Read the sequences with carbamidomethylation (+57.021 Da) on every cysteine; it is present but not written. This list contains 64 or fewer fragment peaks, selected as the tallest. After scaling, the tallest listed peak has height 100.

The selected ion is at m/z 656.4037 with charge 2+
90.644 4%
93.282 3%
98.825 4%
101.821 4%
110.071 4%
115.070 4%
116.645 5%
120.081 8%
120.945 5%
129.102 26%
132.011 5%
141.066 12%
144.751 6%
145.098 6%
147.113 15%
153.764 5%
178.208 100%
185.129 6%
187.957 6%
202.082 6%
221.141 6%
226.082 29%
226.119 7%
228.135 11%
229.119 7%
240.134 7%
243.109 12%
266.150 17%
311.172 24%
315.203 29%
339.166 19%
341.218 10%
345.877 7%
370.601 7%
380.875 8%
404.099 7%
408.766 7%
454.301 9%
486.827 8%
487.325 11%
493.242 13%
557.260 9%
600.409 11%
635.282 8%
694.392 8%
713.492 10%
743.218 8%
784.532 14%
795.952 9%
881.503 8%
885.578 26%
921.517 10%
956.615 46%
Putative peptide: none found
Neutral mass: 1310.793 Da

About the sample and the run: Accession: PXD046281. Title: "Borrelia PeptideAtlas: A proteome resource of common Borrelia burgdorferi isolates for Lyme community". Source organism: Borreliella burgdorferi. Conditions of this sample: run type: fraction series; strain: B31-5A4; extract: total proteome, high pH reversed-phase fractionation; fraction: fraction 4.